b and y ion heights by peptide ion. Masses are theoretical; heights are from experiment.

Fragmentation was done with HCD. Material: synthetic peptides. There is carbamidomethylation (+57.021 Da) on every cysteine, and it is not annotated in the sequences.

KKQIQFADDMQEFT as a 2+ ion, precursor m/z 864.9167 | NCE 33
(120.066, 56) = y1
(257.197, 25) = b2
(267.134, 93) = y2
(385.256, 20) = b3
(498.340, 50) = b4
(537.783, 100) = b9(2+)
(603.303, 56) = b10(2+)
(626.398, 53) = b5
(667.332, 47) = b11(2+)
(731.853, 35) = b12(2+)
(773.467, 34) = b6
(805.388, 30) = b13(2+)
(844.504, 27) = b7
(959.531, 55) = b8
(1074.558, 41) = b9
(1205.598, 60) = b10

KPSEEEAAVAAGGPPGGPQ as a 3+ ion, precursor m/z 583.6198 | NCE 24
(147.076, 29) = y1
(244.129, 57) = y2
(301.151, 13) = y3
(358.172, 10) = y4
(386.180, 4) = b7(2+)
(421.698, 16) = b8(2+)
(455.225, 20) = y5
(471.232, 39) = b9(2+)
(506.751, 50) = b10(2+)
(542.269, 15) = b11(2+)
(552.278, 100) = y6
(570.780, 6) = b12(2+)
(609.299, 37) = y7
(666.321, 53) = y8
(737.358, 20) = y9
(753.365, 5) = b17(2+)
(808.395, 16) = y10
(842.389, 41) = b8
(941.457, 38) = b9
(1012.495, 21) = b10
(1083.532, 5) = b11
(1197.575, 7) = b13

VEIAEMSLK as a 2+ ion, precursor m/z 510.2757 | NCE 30
(147.113, 4) = y1
(229.118, 65) = b2
(260.197, 4) = y2
(339.678, 1) = y6(2+)
(342.202, 4) = b3
(347.229, 9) = y3
(396.220, 3) = y7(2+)
(413.239, 1) = b4
(478.269, 13) = y4
(607.312, 16) = y5
(678.349, 56) = y6
(791.433, 100) = y7
(920.476, 28) = y8

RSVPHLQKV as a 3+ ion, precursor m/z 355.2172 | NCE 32
(118.086, 14) = y1
(220.634, 2) = b4(2+)
(244.140, 15) = b2
(246.181, 18) = y2
(289.164, 70) = b5(2+)
(312.695, 1) = y5(2+)
(343.209, 100) = b3
(345.706, 18) = b6(2+)
(374.240, 3) = y3
(409.735, 21) = b7(2+)
(440.262, 40) = b4
(473.783, 3) = b8(2+)
(487.324, 6) = y4
(577.320, 47) = b5
(624.383, 4) = y5
(690.405, 15) = b6
(721.436, 2) = y6
(818.463, 3) = b7

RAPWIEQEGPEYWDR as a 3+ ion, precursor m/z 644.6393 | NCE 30
(175.119, 100) = y1
(290.146, 9) = y2
(433.196, 16) = y6(2+)
(476.225, 12) = y3
(511.278, 38) = b4
(624.362, 55) = b5
(753.404, 27) = b6
(865.384, 24) = y6
(881.463, 18) = b7
(922.405, 29) = y7
(1010.505, 14) = b8
(1051.448, 15) = y8

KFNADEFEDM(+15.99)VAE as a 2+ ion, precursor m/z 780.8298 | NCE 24
(148.060, 18) = y1
(219.098, 56) = y2
(276.171, 2) = b2
(318.166, 8) = y3
(390.214, 3) = b3
(461.251, 6) = b4
(465.201, 3) = y4
(548.733, 21) = b9(2+)
(576.278, 10) = b5
(580.228, 4) = y5
(622.250, 100) = b10(2+)
(671.785, 35) = b11(2+)
(705.320, 14) = b6
(707.303, 20) = b12(2+)
(709.271, 4) = y6
(852.389, 15) = b7
(856.339, 4) = y7
(981.431, 16) = b8
(985.382, 1) = y8
(1096.458, 18) = b9
(1243.494, 29) = b10
(1342.562, 18) = b11
(1413.599, 2) = b12

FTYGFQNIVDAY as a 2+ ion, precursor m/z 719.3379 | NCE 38
(182.081, 100) = y1
(249.123, 11) = b2
(253.118, 26) = y2
(469.208, 12) = b4
(616.277, 7) = b5
(744.335, 7) = b6
(858.378, 15) = b7
(971.462, 7) = b8

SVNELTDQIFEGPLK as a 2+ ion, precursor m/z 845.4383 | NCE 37
(147.113, 15) = y1
(187.108, 36) = b2
(260.197, 6) = y2
(301.151, 32) = b3
(357.250, 28) = y3
(414.271, 100) = y4
(430.193, 21) = b4
(543.314, 34) = y5
(644.325, 1) = b6
(690.382, 50) = y6
(759.352, 1) = b7
(803.466, 16) = y7
(887.411, 1) = b8
(931.525, 11) = y8
(1046.552, 18) = y9
(1147.599, 34) = y10
(1260.683, 13) = y11
(1389.726, 3) = y12
(1503.769, 2) = y13

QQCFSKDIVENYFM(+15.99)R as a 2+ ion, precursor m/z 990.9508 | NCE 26
(175.119, 24) = y1
(257.124, 46) = b2
(417.155, 24) = b3
(469.223, 20) = y3
(651.255, 9) = b5
(746.329, 44) = y5
(779.350, 10) = b6
(782.877, 8) = y12(2+)
(862.892, 80) = y13(2+)
(875.372, 59) = y6
(894.377, 14) = b7
(926.921, 11) = y14(2+)
(974.440, 100) = y7
(1007.461, 33) = b8
(1087.524, 34) = y8
(1106.530, 10) = b9
(1202.551, 67) = y9
(1235.573, 9) = b10
(1330.646, 14) = y10
(1417.678, 14) = y11

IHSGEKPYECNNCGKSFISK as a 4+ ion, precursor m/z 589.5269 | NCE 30
(147.113, 23) = y1
(234.145, 20) = y2
(251.150, 72) = b2
(338.182, 5) = b3
(375.201, 4) = b7(2+)
(524.246, 8) = b5
(568.589, 14) = y14(3+)
(601.269, 7) = b10(2+)
(657.800, 8) = y11(2+)
(658.290, 7) = b11(2+)
(670.293, 5) = b17(3+)
(673.308, 9) = y17(3+)
(702.319, 100) = y18(3+)
(715.312, 5) = b12(2+)
(722.321, 9) = y12(2+)
(748.005, 10) = y19(3+)
(766.446, 8) = y7
(795.327, 7) = b13(2+)
(803.853, 7) = y13(2+)
(852.379, 31) = y14(2+)

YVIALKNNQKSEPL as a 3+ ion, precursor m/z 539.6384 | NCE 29
(132.102, 11) = y1
(229.155, 100) = y2
(263.139, 51) = b2
(358.197, 2) = y3
(376.223, 4) = b3
(445.229, 1) = y4
(447.260, 3) = b4
(465.238, 1) = y8(2+)
(529.285, 12) = y9(2+)
(573.324, 6) = y5
(585.828, 19) = y10(2+)
(621.346, 44) = y11(2+)
(677.888, 97) = y12(2+)
(694.880, 3) = b12(2+)
(727.422, 12) = y13(2+)
(743.407, 1) = b13(2+)
(815.426, 3) = y7
(929.469, 9) = y8
(1057.564, 5) = y9
(1170.648, 2) = y10
(1241.685, 1) = y11

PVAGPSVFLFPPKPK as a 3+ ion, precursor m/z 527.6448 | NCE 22
(197.128, 20) = b2
(244.166, 6) = y2
(268.166, 6) = b3
(283.687, 27) = y5(2+)
(357.221, 17) = y6(2+)
(413.763, 4) = y7(2+)
(469.313, 11) = y4
(487.297, 11) = y8(2+)
(509.272, 16) = b6
(566.366, 100) = y5
(608.340, 25) = b7
(628.874, 4) = y11(2+)
(657.384, 10) = y12(2+)
(669.384, 2) = b13(2+)
(692.903, 65) = y13(2+)
(713.434, 39) = y6
(742.437, 12) = y14(2+)
(755.409, 38) = b8
(826.519, 13) = y7
(868.493, 37) = b9
(973.587, 4) = y8
(1015.561, 9) = b10